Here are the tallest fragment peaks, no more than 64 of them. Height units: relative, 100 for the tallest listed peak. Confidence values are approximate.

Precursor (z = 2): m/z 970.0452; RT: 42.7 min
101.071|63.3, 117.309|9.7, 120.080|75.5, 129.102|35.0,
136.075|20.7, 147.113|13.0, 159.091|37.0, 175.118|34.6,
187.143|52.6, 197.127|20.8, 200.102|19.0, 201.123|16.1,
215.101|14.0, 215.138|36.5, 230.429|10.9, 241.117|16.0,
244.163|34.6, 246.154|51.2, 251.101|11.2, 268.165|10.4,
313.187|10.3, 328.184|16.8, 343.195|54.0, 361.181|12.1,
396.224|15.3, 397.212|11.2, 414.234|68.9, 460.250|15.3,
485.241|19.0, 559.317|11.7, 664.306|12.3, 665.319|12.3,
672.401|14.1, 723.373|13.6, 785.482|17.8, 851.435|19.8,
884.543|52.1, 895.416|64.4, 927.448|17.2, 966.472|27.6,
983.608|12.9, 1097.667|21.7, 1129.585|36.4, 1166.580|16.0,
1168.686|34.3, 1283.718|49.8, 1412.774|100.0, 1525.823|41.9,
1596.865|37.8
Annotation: 1412.774 [y13] | 414.234 [b4] | 101.071 [immonium Q] | 343.195 [b3] | 187.143 [a2] | 884.543 [y8] | 246.154 [y2] | 1283.718 [y12] | 1525.823 [y14] | 1596.865 [y15] | 215.138 [b2] | 175.118 [y1] | 1168.686 [y11] | 1097.667 [y10] | 197.127 [b2-H2O] | 200.102 [int. QA] | 785.482 [y7] | 396.224 [b4-H2O] | 460.250 [y4] | 672.401 [y6] | 215.101 [int. VD] | 983.608 [y9] | 361.181 [y3] | 559.317 [y5] | 397.212 [b4-NH3] | 313.187 [int. LQA]
Best candidate: TLQAIEDANVVLLVVDAR (confidence 0.99)
Molecular formula: C85H147N23O28
Precursor mass error: -1.4 ppm
Source protein: GTPase Der (der, Q9KTW7)
Organism: Vibrio cholerae
Observed mass: 1938.076 Da
Order taken from the database: T1-L2

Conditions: The specimen is from Vibrio cholerae O1 biovar El Tor str. N16961. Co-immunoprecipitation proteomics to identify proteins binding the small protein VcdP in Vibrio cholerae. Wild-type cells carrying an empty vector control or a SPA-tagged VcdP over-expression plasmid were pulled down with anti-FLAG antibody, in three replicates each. Sample conditions: material: cell lysate immunoprecipitate; genotype: wild type with SPA-tagged vcdP over-expression plasmid; treatment: anti-FLAG pull-down; medium: LB; time: mid-log phase. Peptides were produced with trypsin as the protease. Fragmentation: HCD; instrument: Q Exactive Plus.